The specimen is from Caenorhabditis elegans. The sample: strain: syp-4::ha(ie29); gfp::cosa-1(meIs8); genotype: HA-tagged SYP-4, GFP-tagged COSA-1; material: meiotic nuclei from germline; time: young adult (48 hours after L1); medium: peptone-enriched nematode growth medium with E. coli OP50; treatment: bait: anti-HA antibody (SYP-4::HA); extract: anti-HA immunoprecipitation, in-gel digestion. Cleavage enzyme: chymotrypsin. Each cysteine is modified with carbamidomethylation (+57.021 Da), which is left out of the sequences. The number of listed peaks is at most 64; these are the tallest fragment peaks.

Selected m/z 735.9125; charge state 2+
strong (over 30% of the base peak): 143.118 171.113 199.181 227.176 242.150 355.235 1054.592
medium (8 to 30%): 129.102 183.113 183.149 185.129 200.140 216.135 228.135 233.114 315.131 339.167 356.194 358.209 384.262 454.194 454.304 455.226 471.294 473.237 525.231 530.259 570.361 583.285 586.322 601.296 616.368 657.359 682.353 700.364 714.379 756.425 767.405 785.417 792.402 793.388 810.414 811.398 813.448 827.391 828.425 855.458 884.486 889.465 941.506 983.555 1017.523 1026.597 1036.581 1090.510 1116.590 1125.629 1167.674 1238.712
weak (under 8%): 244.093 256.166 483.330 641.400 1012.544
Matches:
1) LLQVQDASKAIAVD (99%)
Theoretical neutral mass: 1469.8090 Da
Precursor error: +1.0 ppm
Matched intensity: 63%
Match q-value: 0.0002
Specificity: one end was not made by the enzyme
Order taken from the database: D6-S8, V13-D14
Fragment matches: 355.235 (b3+) | 199.181 (a2+) | 1054.592 (b10+) | 227.176 (b2+) | 171.113 (int AV) | 143.118 (int AV-CO) | 242.150 (int LQ) | 233.114 (y2+) | 1036.581 (b10-H2O+) | 200.140 (int KA) | 228.135 (int QV) | 983.555 (b9+) | 454.304 (b4+) | 1026.597 (a10+) | 1167.674 (b11+) | 384.262 (int KAIA) | 1238.712 (b12+) | 185.129 (int AI) | 315.131 (int QDA) | 889.465 (y9+) | 855.458 (b8+) | 1116.590 (y11+) | 216.135 (int SK) | 616.368 (y6+) | 1017.523 (y10+) | 756.425 (y8-H2O+) | 356.194 (int QVQ) | 358.209 (int ASKA) | 256.166 (int AIA) | 244.093 (int QD)